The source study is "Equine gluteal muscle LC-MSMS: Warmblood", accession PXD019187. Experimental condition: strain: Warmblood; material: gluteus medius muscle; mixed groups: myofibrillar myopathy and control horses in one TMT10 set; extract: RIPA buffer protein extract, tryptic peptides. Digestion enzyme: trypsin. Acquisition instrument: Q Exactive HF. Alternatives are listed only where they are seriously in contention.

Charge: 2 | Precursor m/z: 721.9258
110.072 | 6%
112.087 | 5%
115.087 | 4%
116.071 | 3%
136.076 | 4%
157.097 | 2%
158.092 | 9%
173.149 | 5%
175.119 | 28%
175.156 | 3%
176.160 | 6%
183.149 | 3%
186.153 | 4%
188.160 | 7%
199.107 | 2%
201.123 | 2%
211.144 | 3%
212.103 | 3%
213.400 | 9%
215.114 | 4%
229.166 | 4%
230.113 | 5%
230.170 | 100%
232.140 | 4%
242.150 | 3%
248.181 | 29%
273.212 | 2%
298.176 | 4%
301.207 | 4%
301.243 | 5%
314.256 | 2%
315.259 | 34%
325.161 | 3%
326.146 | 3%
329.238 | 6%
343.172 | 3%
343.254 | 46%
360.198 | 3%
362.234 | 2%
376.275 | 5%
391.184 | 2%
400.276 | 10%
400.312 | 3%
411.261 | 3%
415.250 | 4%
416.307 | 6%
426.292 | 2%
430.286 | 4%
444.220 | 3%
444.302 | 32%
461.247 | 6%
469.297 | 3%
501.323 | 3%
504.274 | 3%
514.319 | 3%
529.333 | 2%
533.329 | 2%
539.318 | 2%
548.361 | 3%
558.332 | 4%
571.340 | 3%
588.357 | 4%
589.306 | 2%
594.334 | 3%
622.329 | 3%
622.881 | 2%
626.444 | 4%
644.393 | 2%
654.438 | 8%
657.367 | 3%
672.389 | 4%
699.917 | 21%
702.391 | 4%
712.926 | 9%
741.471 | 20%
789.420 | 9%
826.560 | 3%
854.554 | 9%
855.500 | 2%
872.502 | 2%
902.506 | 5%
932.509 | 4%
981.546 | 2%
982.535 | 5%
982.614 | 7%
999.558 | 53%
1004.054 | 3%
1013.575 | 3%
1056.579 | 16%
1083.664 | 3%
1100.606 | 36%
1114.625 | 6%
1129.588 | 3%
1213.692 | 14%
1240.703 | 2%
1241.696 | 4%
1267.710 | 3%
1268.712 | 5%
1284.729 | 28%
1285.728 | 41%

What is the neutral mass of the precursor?
Take the m/z, subtract 1.00728, multiply what remains by 2, and you get 1441.837 Da.

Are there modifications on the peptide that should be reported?
Yes, as follows: a TMT 6/10/11-plex tag on the N-terminus.

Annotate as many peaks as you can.
Imm-R-NH3 = 112.087, y1-NH3 = 158.092, y1 = 175.119, internal PL-CO = 183.149, internal TP = 199.107, internal LS = 201.123, internal PL = 211.144, internal QT-H2O = 212.103, y2-NH3 = 215.114, internal QT = 230.113, cleaved tag = 230.170, y2 = 232.140, internal LQ = 242.150, internal PLS = 298.176, a1 = 315.259, y3-NH3 = 343.172, b1 = 343.254, y3 = 360.198, internal PLSL = 411.261, a2 = 416.307, b2-H2O = 426.292, y4-NH3 = 444.220, b2 = 444.302, y4 = 461.247, internal PLSLQ = 539.318, y5 = 589.306, a4 = 626.444, b4 = 654.438, y6 = 702.391, parent-H2O 2+ = 712.926, b5 = 741.471, y7 = 789.420, a6 = 826.560, b6 = 854.554, y8 = 902.506, y9-H2O = 981.546, y9-NH3 = 982.535, b7 = 982.614, y9 = 999.558, b8 = 1083.664, y10 = 1100.606

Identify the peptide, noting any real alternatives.
(tmt)-ITPLSLQTQGR
Est. probability: 0.99

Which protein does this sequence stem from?
Protein 4.1 (EPB41L2, A0A3Q2LMX0), residues 664 to 674.

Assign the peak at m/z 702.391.
The peak at m/z 702.391 belongs to y6, i.e. the last 6 residues (LQTQGR), charge 1+.